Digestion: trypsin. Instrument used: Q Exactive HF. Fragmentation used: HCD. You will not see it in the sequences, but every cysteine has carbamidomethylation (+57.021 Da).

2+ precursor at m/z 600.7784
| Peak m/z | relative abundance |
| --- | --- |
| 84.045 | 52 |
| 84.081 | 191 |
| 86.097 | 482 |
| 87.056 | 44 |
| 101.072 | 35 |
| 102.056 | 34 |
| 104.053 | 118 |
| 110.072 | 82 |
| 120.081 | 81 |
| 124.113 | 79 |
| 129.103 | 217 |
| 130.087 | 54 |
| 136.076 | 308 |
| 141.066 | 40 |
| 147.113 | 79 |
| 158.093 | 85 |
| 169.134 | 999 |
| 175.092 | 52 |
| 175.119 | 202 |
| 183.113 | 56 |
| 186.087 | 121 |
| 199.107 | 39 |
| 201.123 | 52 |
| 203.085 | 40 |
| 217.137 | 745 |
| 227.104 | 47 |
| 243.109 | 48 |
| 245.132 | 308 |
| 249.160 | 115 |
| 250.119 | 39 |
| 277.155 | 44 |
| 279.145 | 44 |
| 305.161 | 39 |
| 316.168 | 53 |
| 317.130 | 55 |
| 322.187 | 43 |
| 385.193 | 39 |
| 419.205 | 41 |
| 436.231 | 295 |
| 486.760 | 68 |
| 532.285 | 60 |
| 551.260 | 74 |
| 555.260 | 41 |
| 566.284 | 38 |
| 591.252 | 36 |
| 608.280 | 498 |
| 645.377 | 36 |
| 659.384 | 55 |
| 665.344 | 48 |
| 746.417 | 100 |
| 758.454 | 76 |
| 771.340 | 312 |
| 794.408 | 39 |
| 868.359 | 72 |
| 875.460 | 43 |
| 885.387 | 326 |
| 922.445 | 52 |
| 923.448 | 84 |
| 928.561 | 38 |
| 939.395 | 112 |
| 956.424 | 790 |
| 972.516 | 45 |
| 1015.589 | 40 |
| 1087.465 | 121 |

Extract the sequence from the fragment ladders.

The 2+ precursor at m/z 600.7784 corresponds to a neutral mass of 1199.542 Da.

The y ladder begins at 19.018 (water plus a proton) and is read from the C-terminus:
y1 175.119: +156.101 = R
y2 322.187: +147.068 = F
y3 436.231: +114.044 = N
y4 551.260: +115.029 = D
y5 608.280: +57.020 = G
y6 771.340: +163.060 = Y
y7 885.387: +114.047 = N
y8 956.424: +71.037 = A
y9 1087.465: +131.041 = M
Last y ion to MH+: 113.08 = L/I

b fragments, read from the N-terminus, starting with one proton (1.007):
b2 245.132: +244.125 = maybe F + P, or L/I + M; order not shown
b3 316.168: +71.036 = A

The match is LMANYGDNFR (calculated mass 1199.539 Da). Caveat: nothing in these steps tells L from I.

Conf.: secure
Assigned peaks: Imm-L/I 86.097 | Imm-N 87.056 | Imm-M 104.053 | Imm-F 120.081 | Imm-Y 136.076 | y1-NH3 158.093 | internal-MA-CO 175.092 | y1 175.119 | internal-AN 186.087 | internal-MA 203.085 | a2 217.137 | b2 245.132 | y2-NH3 305.161 | b3 316.168 | internal-MAN 317.130 | y2 322.187 | y3-NH3 419.205 | y3 436.231 | y4 551.260 | y5-NH3 591.252 | y5 608.280 | y6 771.340 | y7-NH3 868.359 | y7 885.387 | y8-NH3 939.395 | y8 956.424 | y9 1087.465